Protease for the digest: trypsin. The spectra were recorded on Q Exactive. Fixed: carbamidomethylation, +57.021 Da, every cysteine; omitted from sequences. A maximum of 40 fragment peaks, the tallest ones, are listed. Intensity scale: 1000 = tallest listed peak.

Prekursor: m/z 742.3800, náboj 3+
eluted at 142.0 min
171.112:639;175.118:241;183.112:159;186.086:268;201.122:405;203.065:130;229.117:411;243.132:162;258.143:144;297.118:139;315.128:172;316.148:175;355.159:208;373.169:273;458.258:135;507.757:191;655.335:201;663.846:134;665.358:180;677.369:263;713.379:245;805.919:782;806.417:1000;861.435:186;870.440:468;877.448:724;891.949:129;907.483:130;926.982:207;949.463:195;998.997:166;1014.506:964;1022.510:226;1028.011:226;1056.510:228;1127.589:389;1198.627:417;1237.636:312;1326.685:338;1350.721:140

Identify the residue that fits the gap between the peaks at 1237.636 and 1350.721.
The spacing of 113.085 matches leucine or isoleucine (L/I), whose residue mass is 113.084.

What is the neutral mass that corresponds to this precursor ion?
The neutral mass is 2224.118 Da, from (m/z − 1.00728) × 3.

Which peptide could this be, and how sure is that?
IDVDNNGFISKDELTELFR (confidence 0.90)

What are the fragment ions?
229.117 b2+; 201.122 a2+; 1237.636 y10+; 373.169 internal KDE; 175.118 y1+; 1056.510 y18++; 1022.510 y8+; 355.159 internal KDE-H2O; 949.463 y16++; 665.358 y5+; 998.997 y17++; 1350.721 y11+; 907.483 y7+; 891.949 y15++